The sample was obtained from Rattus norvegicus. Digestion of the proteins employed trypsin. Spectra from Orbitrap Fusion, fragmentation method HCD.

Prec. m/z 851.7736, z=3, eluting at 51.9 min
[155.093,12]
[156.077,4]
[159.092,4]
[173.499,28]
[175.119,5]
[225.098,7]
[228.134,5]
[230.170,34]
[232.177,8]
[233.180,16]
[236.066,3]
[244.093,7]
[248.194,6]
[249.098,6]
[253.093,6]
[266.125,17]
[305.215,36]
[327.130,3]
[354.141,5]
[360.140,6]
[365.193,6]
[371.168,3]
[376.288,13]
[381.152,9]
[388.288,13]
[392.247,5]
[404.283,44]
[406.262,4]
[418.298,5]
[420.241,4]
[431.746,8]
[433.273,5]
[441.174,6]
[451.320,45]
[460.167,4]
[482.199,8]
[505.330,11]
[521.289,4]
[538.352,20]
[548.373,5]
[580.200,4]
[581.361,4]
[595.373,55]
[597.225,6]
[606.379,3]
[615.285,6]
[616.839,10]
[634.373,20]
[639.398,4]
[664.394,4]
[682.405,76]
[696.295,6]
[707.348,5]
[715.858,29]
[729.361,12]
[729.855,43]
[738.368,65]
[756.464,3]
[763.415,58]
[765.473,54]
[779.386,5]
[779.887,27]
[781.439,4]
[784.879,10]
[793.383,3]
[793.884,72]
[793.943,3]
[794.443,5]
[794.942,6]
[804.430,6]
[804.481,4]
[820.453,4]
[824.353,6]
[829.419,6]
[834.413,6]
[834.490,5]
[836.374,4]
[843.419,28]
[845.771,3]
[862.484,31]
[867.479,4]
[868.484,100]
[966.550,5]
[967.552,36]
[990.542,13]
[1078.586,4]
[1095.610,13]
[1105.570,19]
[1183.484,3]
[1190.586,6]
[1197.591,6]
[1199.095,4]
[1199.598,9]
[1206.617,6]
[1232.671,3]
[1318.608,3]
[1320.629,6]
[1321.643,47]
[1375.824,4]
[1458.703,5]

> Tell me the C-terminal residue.
The residue is lysine (K).

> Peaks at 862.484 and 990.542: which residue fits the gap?
Gap of 128.058 observed, consistent with residue mass 128.059 for glutamine (Q).

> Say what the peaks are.
y1 +K[TMTpro] 451.320
y2 +S 538.352
y3 +G 595.373
y4 +S 682.405
y5 +W 868.484
y6 +V 967.552
y7 +Q 1095.610
y8 +H 1232.671
y8^2+ 616.839
b1 +[TMTpro]-V 404.283
b2 +T 505.330
b3 +E 634.373
b4 +E 763.415
b5 +V 862.484
b6 +Q 990.542
b7 +D 1105.570
b8 +T 1206.617
b9 +D 1321.643
b10 +H 1458.703
b10^2+ 729.855
b11^2+ +Q 793.884
b12^2+ +V 843.419
y4-H2O 664.394
y7-NH3 1078.586
b11-H2O^2+ 784.879
b12-H2O^2+ 834.413
a1 376.288
a3 606.379
a5 834.490
precursor-H2O^3+ 845.771
DH-CO internal 225.098
VQ internal 228.134
QD internal 244.093
DH internal 253.093
HQ internal 266.125
TDH internal 354.141
TEE internal 360.140
HQV internal 365.193
DHQ internal 381.152
QDTD internal 460.167
TDHQ internal 482.199
immonium W 159.092
intact tag 305.215

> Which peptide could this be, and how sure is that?
- [TMTpro]-VTEEVQDTDHQVWSGSK[TMTpro]: 0.99

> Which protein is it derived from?
Protein OS-9 (Os9, Q5RKH6), residues 272 to 288.

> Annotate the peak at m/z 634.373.
m/z 634.373 is assigned as b3, that is, the first 3 residues (VTE), charge 1+.